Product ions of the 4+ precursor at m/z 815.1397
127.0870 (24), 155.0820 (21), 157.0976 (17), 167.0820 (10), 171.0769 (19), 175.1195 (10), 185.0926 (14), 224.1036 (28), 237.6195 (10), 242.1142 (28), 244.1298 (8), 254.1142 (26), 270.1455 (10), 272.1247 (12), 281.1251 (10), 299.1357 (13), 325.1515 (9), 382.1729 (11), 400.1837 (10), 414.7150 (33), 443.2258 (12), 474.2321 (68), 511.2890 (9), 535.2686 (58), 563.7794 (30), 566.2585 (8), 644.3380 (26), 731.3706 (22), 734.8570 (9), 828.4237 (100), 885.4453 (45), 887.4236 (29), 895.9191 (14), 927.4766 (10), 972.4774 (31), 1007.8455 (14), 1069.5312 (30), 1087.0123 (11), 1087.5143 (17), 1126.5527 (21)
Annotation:
  175.12 y1
  474.23 y4
  237.62 y4++
  644.34 y6
  731.37 y7
  828.42 y8
  414.72 y8++
  885.45 y9
  443.23 y9++
  972.48 y10
  1069.53 y11
  535.27 y11++
  1126.55 y12
  563.78 y12++
  734.86 y16++
  155.08 b2
  242.11 b3
  299.14 b4
  566.26 b7
  224.10 b3-H2O
  281.13 b4-H2O
  127.09 a2
  157.10 GV internal
  167.08 PS-H2O internal
  171.08 P(+15.99)G internal
  185.09 PS internal
  254.11 P(+15.99)GT-H2O internal
  270.15 P(+15.99)GV internal
  272.12 P(+15.99)GT internal
  325.15 GPP(+15.99)G internal
  400.18 P(+15.99)GTAG internal
  511.29 P(+15.99)GVLGA internal
Rank 1: GPSGPP(+15.99)GP(+15.99)DGNKGEP(+15.99)GVLGAP(+15.99)GTAGPSGPSGLP(+15.99)GER (outside chance)
Measured neutral mass: 3256.530 Da

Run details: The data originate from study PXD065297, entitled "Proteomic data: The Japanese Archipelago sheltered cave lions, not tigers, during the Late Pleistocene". Modern bone powder (20 mg) incubated in 50 mM ammonium bicarbonate at 65 °C, BCA-quantified, 20 µg digested overnight with trypsin, C18 StageTip cleanup; nanoLC C18 15 cm column, 77-min gradient, Orbitrap DDA. Sample details: organism: Panthera leo; material: bone; setting: modern museum specimen; extract: ammonium bicarbonate extraction, trypsin digestion. The proteins underwent trypsin digestion. Mass spectrometer: Orbitrap Exploris 480. Fragmentation method: HCD.